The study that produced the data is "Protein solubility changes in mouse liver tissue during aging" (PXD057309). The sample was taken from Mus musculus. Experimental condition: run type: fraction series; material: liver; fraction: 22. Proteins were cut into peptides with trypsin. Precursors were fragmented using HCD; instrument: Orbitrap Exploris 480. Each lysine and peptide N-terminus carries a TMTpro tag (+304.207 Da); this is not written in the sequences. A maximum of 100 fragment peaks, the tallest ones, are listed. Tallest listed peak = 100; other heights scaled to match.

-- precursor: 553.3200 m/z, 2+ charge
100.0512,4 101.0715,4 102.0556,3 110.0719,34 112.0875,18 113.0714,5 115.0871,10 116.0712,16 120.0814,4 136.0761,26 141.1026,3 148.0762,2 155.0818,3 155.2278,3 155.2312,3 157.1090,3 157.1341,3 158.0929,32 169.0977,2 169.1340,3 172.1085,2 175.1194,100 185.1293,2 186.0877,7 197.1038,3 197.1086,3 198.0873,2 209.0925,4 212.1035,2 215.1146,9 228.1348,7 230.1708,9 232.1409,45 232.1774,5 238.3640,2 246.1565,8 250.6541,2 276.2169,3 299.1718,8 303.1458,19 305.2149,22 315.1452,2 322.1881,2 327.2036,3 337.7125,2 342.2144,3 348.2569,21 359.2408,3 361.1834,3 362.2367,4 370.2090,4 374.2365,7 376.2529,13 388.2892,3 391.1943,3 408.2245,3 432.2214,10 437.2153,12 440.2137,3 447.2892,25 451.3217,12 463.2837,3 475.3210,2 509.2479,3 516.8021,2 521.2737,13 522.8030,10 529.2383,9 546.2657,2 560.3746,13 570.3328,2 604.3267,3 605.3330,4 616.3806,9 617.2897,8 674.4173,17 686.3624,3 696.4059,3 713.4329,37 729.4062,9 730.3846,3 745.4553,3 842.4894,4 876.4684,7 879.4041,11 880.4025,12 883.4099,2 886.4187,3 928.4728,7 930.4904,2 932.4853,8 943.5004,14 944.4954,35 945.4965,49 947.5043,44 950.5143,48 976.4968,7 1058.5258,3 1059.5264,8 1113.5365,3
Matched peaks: 175.1194 [y1 +R], 232.1409 [y2 +G], 361.1834 [y3 +E], 432.2214 [y4 +A], 546.2657 [y5 +N], 730.3846 [y7 +AL], 376.2529 [b1 +A], 447.2892 [b2 +A], 560.3746 [b3 +L], 674.4173 [b4 +N], 745.4553 [b5 +A], 157.1090 [y1-H2O], 158.0929 [y1-NH3], 215.1146 [y2-NH3], 529.2383 [y5-NH3], 348.2569 [a1], 299.1718 [internal ALN], 370.2090 [internal ALNA], 102.0556 [imm. E], 112.0875 [imm. R-NH3], 305.2149 [whole tag]
Proposed sequence: AALNAEGR
Conf.: almost certain, 99%
Modified residues: only the fixed ones
Elemental formula: C40[13C]7H81N13[15N]2O15
Calculated mass: 1104.6212 Da
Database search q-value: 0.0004
Observed mass: 1104.625 Da
Order not fixed by the main ion series: none